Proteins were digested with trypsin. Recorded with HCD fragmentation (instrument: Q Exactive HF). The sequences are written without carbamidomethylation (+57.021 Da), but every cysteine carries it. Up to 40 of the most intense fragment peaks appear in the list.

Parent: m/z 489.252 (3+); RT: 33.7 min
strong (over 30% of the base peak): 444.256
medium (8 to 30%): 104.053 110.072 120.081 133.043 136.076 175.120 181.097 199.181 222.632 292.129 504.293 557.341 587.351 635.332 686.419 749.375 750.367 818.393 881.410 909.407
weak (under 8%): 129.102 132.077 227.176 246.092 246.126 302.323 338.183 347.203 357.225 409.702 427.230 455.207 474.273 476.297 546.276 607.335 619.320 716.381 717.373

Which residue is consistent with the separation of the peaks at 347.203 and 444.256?
The spacing of 97.053 matches proline (P), whose residue mass is 97.053.

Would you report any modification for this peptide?
No.

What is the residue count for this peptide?
Length: 12 residues.

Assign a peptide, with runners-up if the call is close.
RSIFMNCLPATR [99%]

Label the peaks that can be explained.
imm(M) (104.053), imm(F) (120.081), imm(C(cam)) (133.043), y1 (175.120), y4 2+ (222.632), int. MN (246.092), y3 (347.203), b3 (357.225), y4-NH3 (427.230), y4 (444.256), b7 2+ (455.207), a4 (476.297), b4 (504.293), y5 (557.341), a5 (607.335), b5 (635.332), y6 (717.373), b6 (749.375), a7 (881.410), b7 (909.407)

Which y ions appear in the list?
y1, y3, y4, y5 and y6.

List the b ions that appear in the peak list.
b3, b4, b5, b6 and b7.

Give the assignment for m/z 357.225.
m/z 357.225: b3, the first 3 residues (RSI), charge 1+.

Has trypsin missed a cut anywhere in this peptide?
1 altogether: after R1.